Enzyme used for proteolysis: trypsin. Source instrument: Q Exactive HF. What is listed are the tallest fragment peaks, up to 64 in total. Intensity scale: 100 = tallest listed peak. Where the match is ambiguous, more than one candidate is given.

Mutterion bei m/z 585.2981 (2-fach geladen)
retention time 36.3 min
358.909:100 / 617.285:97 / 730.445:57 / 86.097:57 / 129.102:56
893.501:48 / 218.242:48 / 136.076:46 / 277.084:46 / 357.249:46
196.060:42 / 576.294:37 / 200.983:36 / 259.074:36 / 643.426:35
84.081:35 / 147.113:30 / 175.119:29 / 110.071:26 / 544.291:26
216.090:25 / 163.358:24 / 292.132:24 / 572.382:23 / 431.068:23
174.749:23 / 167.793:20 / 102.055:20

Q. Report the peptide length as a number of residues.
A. Residue count: 10.

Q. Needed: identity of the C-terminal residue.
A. Lysine, symbol K.

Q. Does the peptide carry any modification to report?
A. Yes. What should be reported: oxidation on M2.

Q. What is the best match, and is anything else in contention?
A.
* EM[Oxidation]YSASKPLK (prob. 0.99)

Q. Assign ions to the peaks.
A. 84.081 -> K-NH3 immonium, 86.097 -> L/I immonium, 102.055 -> a1, 129.102 -> y1-H2O, 136.076 -> Y immonium, 147.113 -> y1, 259.074 -> b2-H2O, 277.084 -> b2, 357.249 -> y3, 572.382 -> y5, 576.294 -> precursor-H2O++, 643.426 -> y6, 730.445 -> y7, 893.501 -> y8